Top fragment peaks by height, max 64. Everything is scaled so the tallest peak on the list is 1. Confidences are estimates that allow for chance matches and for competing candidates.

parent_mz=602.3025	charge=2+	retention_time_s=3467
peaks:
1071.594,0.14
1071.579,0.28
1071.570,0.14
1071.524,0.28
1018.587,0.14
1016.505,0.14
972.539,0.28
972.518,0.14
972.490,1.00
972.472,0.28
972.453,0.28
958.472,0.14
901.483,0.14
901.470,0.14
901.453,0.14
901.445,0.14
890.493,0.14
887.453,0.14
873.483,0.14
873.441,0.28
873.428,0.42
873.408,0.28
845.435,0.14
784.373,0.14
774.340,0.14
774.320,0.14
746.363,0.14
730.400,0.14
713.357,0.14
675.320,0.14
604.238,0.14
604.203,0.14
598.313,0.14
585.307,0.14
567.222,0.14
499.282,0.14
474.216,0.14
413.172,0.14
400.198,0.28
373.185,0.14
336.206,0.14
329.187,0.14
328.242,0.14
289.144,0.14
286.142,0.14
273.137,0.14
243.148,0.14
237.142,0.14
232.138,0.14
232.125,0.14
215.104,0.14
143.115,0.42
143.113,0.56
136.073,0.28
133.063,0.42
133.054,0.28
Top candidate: GLDSTYHVVVN
Confidence: confident, 98%
Modifications: none
Chemical formula: C53H82N14O18
Calculated mass: 1202.5932 Da
Mass error: -2.2 ppm
Cleavages seen: 6 of 10
Taxon: Chlamydomonas reinhardtii
Specificity: one end was not made by the enzyme
Peak annotations: y1 133.063, y2 232.125, y6 730.400, b3 286.142, b5 474.216, b7 774.340, b8 873.408, b9 972.472, y2-NH3 215.104, y6-NH3 713.357, y8-NH3 901.445, int(YHV) 400.198, Y immonium 136.073

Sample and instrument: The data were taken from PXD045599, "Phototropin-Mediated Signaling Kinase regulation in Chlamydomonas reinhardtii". The sample was obtained from Chlamydomonas reinhardtii. Phosphoproteomics of Chlamydomonas reinhardtii wild type and phototropin mutant cells to find kinases in the phototropin signaling pathway. Cells were dark acclimated and then exposed to blue light. Digestion: trypsin. The mass spectrometer was TripleTOF 5600.